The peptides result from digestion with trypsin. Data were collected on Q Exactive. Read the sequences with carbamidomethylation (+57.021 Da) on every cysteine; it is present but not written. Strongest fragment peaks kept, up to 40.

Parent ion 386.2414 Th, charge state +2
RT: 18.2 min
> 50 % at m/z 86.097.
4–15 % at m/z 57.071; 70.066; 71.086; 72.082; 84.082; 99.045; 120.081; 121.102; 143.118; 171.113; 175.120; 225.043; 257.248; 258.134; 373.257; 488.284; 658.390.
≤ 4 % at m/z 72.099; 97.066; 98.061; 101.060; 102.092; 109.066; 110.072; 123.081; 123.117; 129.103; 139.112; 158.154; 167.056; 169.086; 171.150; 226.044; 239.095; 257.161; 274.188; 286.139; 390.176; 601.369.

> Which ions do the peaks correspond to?
imm. V = 72.082 | imm. L/I = 86.097 | a2 = 143.118 | b2 = 171.113 | y1 = 175.120 | y2-17 = 257.161 | y2 = 274.188 | internal GLD = 286.139 | y3 = 373.257 | y4 = 488.284 | y5 = 601.369 | y6 = 658.390

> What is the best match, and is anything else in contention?
LGLDVVR (confidence 0.99)

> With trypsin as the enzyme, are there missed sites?
No missed sites.

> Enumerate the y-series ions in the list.
y1, y2, y3, y4, y5 and y6.